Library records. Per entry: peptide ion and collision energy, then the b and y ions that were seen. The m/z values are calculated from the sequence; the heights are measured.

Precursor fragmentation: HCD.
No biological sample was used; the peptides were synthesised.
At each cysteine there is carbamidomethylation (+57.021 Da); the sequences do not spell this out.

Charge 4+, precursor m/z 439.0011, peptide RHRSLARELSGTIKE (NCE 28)
148.060 : 82 y1
225.638 : 4 b3(2+)
276.155 : 18 y2
374.216 : 4 y7(2+)
435.245 : 10 y12(3+)
455.588 : 43 b12(3+)
487.279 : 15 y13(3+)
493.283 : 95 b13(3+)
516.788 : 7 y9(2+)
535.981 : 100 b14(3+)
652.364 : 9 y12(2+)
682.879 : 6 b12(2+)
739.421 : 11 b13(2+)

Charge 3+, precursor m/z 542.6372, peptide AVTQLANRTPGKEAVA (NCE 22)
171.113 : 25 b2
189.123 : 2 y2
260.160 : 1 y3
272.160 : 6 b3
400.219 : 3 b4
478.270 : 4 b9(2+)
513.303 : 9 b5
557.304 : 13 y11(2+)
613.846 : 22 y12(2+)
677.875 : 20 y13(2+)
683.875 : 19 b13(2+)
698.383 : 1 b7
719.394 : 10 b14(2+)
728.399 : 100 y14(2+)
768.928 : 15 b15(2+)
777.934 : 2 y15(2+)

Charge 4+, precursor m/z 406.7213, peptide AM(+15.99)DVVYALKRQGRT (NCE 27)
120.066 : 1 y1
219.080 : 7 b2
249.152 : 1 y6(3+)
286.847 : 2 y7(3+)
309.178 : 2 y5(2+)
310.526 : 4 y8(3+)
333.188 : 1 y3
334.107 : 11 b3
364.881 : 14 y9(3+)
373.225 : 16 y6(2+)
397.903 : 10 y10(3+)
429.767 : 32 y7(2+)
430.926 : 4 y11(3+)
433.175 : 17 b4
461.247 : 1 y4
465.286 : 73 y8(2+)
469.269 : 15 y12(3+)
518.280 : 9 y13(3+)
532.244 : 6 b5
546.817 : 100 y9(2+)
596.352 : 62 y10(2+)
645.886 : 7 y11(2+)
695.307 : 1 b6
703.399 : 3 y12(2+)

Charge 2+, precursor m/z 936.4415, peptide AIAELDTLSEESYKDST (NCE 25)
120.066 : 4 y1
185.128 : 61 b2
207.098 : 10 y2
256.166 : 43 b3
322.124 : 5 y3
385.208 : 78 b4
450.219 : 55 y4
498.292 : 29 b5
630.286 : 1 y11(2+)
700.315 : 38 y6
714.367 : 39 b7
744.341 : 4 y13(2+)
808.862 : 5 y14(2+)
827.451 : 25 b8
829.357 : 26 y7
833.396 : 18 b15(2+)
844.381 : 15 y15(2+)
876.912 : 19 b16(2+)
900.923 : 2 y16(2+)
914.483 : 9 b9
958.400 : 25 y8
1043.526 : 3 b10
1045.432 : 100 y9
1158.516 : 35 y10
1172.568 : 10 b11
1259.564 : 36 y11
1374.591 : 66 y12
1422.663 : 3 b13
1487.675 : 32 y13
1616.717 : 15 y14
1665.785 : 8 b15
1687.755 : 22 y15

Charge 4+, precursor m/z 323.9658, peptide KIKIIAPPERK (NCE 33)
147.113 : 2 y1
152.111 : 4 y2(2+)
209.459 : 1 y5(3+)
242.186 : 14 b2
265.158 : 13 y4(2+)
303.214 : 10 y2
313.685 : 65 y5(2+)
334.247 : 1 b6(2+)
349.203 : 5 y6(2+)
370.281 : 4 b3
382.773 : 1 b7(2+)
405.745 : 1 y7(2+)
432.257 : 13 y3
462.287 : 1 y8(2+)
483.365 : 3 b4
526.335 : 1 y9(2+)
529.309 : 100 y4
596.449 : 1 b5
626.362 : 22 y5
667.487 : 1 b6
697.399 : 7 y6
810.483 : 2 y7

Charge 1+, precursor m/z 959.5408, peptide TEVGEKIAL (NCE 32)
231.098 : 28 b2
387.187 : 16 b4
444.318 : 28 y4
516.230 : 36 b5
630.382 : 12 y6
644.325 : 18 b6
757.409 : 100 b7
828.446 : 35 b8

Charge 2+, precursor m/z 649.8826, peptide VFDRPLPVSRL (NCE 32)
132.102 : 8 y1
247.144 : 11 b2
413.235 : 9 b7(2+)
469.301 : 100 y8(2+)
518.272 : 34 b4
526.814 : 6 y9(2+)
571.356 : 22 y5
584.335 : 31 b10(2+)
728.409 : 24 b6
781.493 : 83 y7
924.530 : 22 b8
1011.562 : 10 b9